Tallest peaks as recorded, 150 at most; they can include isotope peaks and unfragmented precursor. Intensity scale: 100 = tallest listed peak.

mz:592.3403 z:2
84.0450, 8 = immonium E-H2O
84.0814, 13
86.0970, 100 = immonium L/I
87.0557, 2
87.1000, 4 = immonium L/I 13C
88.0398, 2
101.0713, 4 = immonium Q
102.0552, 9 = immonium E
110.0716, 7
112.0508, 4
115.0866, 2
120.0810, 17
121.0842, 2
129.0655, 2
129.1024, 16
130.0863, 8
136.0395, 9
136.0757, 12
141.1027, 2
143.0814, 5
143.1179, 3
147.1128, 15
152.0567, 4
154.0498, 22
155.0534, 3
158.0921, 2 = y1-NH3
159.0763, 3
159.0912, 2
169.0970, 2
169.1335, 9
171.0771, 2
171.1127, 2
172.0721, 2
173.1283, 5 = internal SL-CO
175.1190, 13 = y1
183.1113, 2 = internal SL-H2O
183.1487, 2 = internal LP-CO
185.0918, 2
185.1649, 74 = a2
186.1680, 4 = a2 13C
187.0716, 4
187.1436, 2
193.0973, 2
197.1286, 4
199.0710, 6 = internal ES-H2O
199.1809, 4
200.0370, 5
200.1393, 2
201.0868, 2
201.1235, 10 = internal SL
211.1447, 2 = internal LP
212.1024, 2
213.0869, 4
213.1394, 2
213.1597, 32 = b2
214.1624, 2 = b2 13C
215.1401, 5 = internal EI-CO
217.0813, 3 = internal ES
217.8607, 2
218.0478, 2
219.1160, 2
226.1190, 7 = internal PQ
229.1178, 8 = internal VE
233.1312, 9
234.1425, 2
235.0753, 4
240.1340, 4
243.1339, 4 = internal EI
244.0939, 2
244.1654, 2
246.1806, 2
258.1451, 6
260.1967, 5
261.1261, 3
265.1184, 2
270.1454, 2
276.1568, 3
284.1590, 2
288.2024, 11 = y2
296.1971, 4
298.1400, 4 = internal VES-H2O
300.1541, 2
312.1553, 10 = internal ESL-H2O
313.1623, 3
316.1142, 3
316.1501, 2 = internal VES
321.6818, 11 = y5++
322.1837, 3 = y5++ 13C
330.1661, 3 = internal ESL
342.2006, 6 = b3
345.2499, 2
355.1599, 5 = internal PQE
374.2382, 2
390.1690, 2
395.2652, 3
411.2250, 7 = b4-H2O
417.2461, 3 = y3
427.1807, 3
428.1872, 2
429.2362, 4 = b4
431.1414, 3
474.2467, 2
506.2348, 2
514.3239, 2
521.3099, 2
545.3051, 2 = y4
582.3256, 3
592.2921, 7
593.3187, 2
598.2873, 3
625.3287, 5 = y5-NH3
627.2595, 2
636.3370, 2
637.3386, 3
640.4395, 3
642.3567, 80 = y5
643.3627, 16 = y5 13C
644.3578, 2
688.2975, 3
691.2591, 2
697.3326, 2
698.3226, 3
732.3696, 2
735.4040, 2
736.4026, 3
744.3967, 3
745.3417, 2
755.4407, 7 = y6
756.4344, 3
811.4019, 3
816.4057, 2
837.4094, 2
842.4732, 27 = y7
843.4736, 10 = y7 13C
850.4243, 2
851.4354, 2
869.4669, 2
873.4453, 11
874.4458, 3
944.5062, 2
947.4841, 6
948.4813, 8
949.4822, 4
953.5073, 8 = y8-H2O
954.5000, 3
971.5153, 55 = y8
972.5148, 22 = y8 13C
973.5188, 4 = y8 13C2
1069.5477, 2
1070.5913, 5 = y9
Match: LVESLPQEIR 99%
Modified residues: none
Matched intensity: 61%
Backbone bonds with an ion: 9 of 9
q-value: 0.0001
Protein match: Large ribosomal subunit protein bL12m (mrpl12, X1WHQ5)
Position in protein: 165-174
Species: Danio rerio
Order not fixed by the main ion series: none

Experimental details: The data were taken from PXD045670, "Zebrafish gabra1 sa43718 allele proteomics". The material is from Danio rerio. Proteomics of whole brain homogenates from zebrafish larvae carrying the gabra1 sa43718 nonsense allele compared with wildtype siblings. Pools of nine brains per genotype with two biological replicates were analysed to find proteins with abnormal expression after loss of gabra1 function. TCA precipitation, PreOmics iST tryptic digestion, C18 nanoLC (180 min gradient), Q Exactive Plus DDA top10 positive mode, label-free spectral counts. Experimental condition: material: whole brain homogenate. Proteolytic enzyme: trypsin.